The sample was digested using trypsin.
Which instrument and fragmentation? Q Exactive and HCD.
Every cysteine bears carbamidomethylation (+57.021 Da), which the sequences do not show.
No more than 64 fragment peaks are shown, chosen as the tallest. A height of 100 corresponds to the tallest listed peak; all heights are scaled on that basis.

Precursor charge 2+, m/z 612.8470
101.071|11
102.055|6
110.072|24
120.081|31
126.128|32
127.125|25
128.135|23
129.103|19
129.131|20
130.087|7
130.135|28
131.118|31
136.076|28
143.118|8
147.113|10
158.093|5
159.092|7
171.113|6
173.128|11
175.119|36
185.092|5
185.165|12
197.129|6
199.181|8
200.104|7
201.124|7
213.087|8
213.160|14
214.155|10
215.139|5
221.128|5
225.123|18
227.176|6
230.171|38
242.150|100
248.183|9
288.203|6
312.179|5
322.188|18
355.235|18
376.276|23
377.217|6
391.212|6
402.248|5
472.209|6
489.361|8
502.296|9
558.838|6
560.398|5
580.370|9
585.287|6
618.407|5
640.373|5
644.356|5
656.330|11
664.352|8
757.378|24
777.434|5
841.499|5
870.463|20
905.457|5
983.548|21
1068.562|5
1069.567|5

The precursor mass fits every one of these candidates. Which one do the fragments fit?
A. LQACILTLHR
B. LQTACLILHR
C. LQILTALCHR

C: LQILTALCHR. b and y ions matched: 4 for A, 4 for B and 10 for C.

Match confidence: 0.99
Assignments: 175.119 y1, 312.179 y2, 472.209 y3, 585.287 y4, 656.330 y5, 757.378 y6, 870.463 y7, 983.548 y8, 242.150 b2, 355.235 b3, 158.093 y1-NH3, 225.123 b2-NH3, 214.155 a2, 101.071 immonium Q, 110.072 immonium H